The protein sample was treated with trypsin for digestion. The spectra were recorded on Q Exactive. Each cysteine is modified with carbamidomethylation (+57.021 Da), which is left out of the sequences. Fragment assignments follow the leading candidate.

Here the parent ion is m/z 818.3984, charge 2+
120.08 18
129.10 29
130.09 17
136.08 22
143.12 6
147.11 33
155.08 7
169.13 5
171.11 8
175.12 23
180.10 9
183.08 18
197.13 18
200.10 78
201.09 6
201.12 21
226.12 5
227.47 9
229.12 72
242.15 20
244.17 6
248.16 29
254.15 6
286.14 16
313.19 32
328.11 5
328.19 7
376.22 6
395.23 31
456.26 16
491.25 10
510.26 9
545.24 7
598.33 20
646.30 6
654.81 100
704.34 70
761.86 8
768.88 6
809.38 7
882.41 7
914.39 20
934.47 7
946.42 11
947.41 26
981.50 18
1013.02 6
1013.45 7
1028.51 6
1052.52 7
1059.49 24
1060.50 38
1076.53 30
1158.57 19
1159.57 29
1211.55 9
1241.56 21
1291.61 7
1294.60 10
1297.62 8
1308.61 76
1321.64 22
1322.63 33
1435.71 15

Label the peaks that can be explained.
147.11 y1; 248.16 y2; 395.23 y3; 510.26 y4; 981.50 y8; 491.25 y8++; 1211.55 y10; 1308.61 y11; 654.81 y11++; 704.34 y12++; 761.86 y13++; 229.12 b2; 328.19 b3; 1241.56 b11; 129.10 y1-H2O; 130.09 y1-NH3; 646.30 y11-NH3++; 201.12 a2; 169.13 internal VP-CO; 197.13 internal VP; 328.11 internal PDD; 120.08 imm F

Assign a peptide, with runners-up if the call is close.
LDVPDDTRVDDFTK - 99%

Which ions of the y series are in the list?
y1, y2, y3, y4, y8, y10, y11, y12 and y13.

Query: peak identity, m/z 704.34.
m/z 704.34 is labelled y12++, which refers to the last 12 residues (VPDDTRVDDFTK), charge 2+.